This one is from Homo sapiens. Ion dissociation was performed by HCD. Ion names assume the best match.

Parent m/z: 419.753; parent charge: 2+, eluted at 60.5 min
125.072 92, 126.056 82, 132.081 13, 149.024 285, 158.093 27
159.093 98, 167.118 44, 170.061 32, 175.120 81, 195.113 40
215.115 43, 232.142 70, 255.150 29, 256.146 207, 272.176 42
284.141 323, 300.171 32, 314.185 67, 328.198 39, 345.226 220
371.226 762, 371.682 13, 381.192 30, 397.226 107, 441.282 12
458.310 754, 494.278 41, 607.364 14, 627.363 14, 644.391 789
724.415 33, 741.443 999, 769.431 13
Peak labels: {"y1-NH3": 158.093, "immonium W": 159.093, "a2": 167.118, "y1": 175.120, "b2": 195.113, "y2-NH3": 215.115, "y2": 232.142, "int PW-CO": 256.146, "int WL-CO": 272.176, "int PW": 284.141, "int WL": 300.171, "y5-NH3^2": 314.185, "y3-NH3": 328.198, "y3": 345.226, "y6^2": 371.226, "b3": 381.192, "int PWL": 397.226, "y4-NH3": 441.282, "y4": 458.310, "b4": 494.278, "b5": 607.364, "y5-NH3": 627.363, "y5": 644.391, "y6-NH3": 724.415, "y6": 741.443}
ID: PPWLIGR
Match probability: 99%
Other candidates: none
Modified residues: none
Elemental formula: C41H63N11O8
Intensity explained: 90%
Source protein: Leucine-rich repeats and immunoglobulin-like domains protein 1 (LRIG1, Q96JA1)
Taxon: Homo sapiens
Observed mass: 837.491 Da